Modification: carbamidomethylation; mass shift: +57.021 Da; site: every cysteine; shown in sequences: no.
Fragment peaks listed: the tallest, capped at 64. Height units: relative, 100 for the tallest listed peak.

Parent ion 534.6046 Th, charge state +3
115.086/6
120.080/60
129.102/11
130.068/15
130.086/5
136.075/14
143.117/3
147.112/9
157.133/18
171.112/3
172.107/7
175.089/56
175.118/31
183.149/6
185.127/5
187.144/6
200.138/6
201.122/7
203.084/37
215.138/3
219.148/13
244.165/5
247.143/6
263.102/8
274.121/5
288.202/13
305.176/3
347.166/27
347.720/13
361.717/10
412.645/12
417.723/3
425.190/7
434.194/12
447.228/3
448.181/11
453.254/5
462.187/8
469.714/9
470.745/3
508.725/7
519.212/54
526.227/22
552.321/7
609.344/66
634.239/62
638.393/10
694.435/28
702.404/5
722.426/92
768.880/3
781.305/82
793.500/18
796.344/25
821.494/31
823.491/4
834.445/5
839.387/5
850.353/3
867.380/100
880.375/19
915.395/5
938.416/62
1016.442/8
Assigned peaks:
175.118: y1
347.166: y3
462.187: y4
519.212: y5
634.239: y6
781.305: y7
880.375: y8
453.254: b5
552.321: b6
609.344: b7
305.176: b7 2+
722.426: b8
361.717: b8 2+
821.494: b9
694.435: a8
793.500: a9
143.117: int AV-CO
171.112: int AV
219.148: int VF-CO
247.143: int VF
263.102: int FD
120.080: Imm-F
Peptide call: AGRPAVGIVFDGDGDR
Probability correct: 99%
Formula: C68H108N22O23 | Calculated mass: 1600.7958 Da | Error: -2.4 ppm | Neutral mass: 1600.792 Da | Cleavage: one end was not made by the enzyme

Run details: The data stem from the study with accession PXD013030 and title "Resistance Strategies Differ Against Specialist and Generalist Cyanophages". Conditions of this sample: organism: Synechococcus; treatment: cyanophage infection. Proteolysis: trypsin. Data were collected with HCD fragmentation on Q Exactive.